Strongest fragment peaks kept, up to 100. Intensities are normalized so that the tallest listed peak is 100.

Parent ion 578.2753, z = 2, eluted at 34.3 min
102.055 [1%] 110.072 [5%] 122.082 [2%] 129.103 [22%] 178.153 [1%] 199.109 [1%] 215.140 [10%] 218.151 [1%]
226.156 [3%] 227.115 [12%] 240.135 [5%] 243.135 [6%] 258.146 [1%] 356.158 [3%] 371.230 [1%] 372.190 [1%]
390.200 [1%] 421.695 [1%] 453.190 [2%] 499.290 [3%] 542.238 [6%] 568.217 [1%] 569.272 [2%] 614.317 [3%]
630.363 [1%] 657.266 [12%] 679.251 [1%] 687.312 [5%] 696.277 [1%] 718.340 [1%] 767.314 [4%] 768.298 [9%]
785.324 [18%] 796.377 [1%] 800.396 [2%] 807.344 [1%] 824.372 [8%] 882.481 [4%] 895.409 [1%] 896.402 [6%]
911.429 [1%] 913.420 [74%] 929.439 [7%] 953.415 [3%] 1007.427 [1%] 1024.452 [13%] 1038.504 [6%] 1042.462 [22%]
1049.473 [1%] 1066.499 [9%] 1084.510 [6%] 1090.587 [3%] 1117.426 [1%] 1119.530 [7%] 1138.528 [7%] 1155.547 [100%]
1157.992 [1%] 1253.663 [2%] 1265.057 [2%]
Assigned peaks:
227.115	y2
356.158	y3
542.238	y4
657.266	y5
785.324	y6
913.420	y7
1042.462	y8
243.135	b2
371.230	b3
499.290	b4
614.317	b5
800.396	b6
929.439	b7
1066.499	b8
767.314	y6-H2O
768.298	y6-NH3
895.409	y7-H2O
896.402	y7-NH3
1024.452	y8-H2O
911.429	b7-H2O
1049.473	b8-NH3
215.140	a2
1038.504	a8
569.272	precursor-H2O++
1155.547	precursor
240.135	int EK-H2O
258.146	int EK
372.190	int KQD
453.190	int WEH
568.217	int DWEH
102.055	imm(E)
110.072	imm(H)
Best match: LEKQDWEHA
Confidence: 0.99
Mods: none; Elemental formula: C51H74N14O17; Matched intensity: 79%; Backbone bonds with an ion: 8 of 8; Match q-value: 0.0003; Protein match: Signal transducer and activator of transcription 1-alpha/beta (STAT1, P42224); Organism: Homo sapiens; Neutral mass: 1154.536 Da

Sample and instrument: Organism: Homo sapiens. The peptides under study were measured in the absence of a protease digestion step. MS instrument: Orbitrap Fusion Lumos.